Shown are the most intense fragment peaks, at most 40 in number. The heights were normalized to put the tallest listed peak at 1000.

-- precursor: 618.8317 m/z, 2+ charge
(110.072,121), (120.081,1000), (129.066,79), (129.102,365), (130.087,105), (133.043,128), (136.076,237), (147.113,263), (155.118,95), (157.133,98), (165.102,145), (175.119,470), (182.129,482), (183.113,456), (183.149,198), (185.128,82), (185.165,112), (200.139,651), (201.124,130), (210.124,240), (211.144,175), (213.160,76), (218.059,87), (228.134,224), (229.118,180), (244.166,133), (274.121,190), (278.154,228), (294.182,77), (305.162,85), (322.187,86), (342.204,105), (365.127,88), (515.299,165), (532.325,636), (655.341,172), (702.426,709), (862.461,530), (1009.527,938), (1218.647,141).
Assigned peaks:
- immonium F, 120.081
- y(8), 1009.527
- y(6), 702.426
- a(2), 200.139
- y(4), 532.325
- y(7), 862.461
- y(1), 175.119
- b(2)-H2O, 210.124
- b(2), 228.134
- int(LP-CO), 183.149
- int(LP), 211.144
- y(4)-NH3, 515.299
- immonium C(cam), 133.043
- int(FC(cam)G), 365.127
- int(C(cam)G), 218.059
- y(2), 322.187
- y(2)-NH3, 305.162
Suggested sequence: QVFC(cam)GLPLFR
Reliability: 0.99
Modified residues: carbamidomethylation on C4
Monoisotopic mass: 1235.6485 Da
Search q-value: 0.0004

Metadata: The study covers Spodoptera frugiperda and Trichoplusia ni. Experimental condition: strain: Sf21; material: cells; extract: tryptic peptides, high pH reversed-phase prefractionated; method: MaxQuant Andromeda peak list, HCD FTMS. Digestion was done with trypsin. Where isotope peaks gave a fragment's charge, it was converted to its singly charged m/z.